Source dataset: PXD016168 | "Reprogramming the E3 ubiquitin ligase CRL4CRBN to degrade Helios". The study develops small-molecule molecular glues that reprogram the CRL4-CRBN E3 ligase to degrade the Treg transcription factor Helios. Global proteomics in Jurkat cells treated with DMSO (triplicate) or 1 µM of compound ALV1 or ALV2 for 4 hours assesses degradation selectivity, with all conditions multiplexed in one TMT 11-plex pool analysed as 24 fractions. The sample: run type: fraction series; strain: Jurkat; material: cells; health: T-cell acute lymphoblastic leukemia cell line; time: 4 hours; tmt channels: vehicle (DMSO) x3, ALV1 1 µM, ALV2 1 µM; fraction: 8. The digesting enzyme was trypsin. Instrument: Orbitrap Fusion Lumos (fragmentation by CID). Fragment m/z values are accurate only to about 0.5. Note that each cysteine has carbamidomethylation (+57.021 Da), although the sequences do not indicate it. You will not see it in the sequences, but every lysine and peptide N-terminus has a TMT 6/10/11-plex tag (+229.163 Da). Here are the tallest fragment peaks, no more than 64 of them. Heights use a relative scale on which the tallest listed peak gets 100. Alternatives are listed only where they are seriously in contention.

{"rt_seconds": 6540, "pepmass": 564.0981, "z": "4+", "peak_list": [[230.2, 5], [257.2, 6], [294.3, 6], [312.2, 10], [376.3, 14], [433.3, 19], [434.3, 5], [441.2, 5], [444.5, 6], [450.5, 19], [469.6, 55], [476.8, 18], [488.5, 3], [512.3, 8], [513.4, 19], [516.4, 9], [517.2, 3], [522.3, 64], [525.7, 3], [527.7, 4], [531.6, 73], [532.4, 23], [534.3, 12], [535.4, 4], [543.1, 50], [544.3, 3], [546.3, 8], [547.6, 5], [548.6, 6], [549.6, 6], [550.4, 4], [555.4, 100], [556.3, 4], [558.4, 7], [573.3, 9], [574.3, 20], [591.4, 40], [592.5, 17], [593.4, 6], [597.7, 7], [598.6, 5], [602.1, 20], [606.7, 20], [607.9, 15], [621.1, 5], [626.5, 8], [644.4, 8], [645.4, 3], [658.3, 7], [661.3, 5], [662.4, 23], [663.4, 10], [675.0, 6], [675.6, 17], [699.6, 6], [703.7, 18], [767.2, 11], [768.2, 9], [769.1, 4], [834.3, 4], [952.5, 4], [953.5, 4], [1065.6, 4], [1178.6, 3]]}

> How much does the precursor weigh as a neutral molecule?
Mass (neutral) 2252.363 Da, computed as (m/z − 1.00728) × 4.

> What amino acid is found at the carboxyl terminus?
That is lysine (K).

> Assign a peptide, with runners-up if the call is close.
* KPLTLSLHGWAGTGK, probability 99%

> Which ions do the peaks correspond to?
b11^3 (555.4) | b10^3 (531.6) | b9^3 (469.6) | y4 (591.4) | y5 (662.4) | b7^2 (606.7) | y4-NH3 or b12^3 (574.3) | y2 (433.3) | b9^2 (703.7) | y4 isotope (592.5) | y1 (376.3) | y3 (534.3) | y5 isotope (663.4) | y3-H2O (516.4) | y4-H2O (573.3) | y5-H2O (644.4) | b8^2 (675.0) | b1^2 (294.3) | y2 isotope (434.3) | y3 isotope (535.4)

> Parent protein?
Torsin-1B (TOR1B, O14657), residues 101 to 115.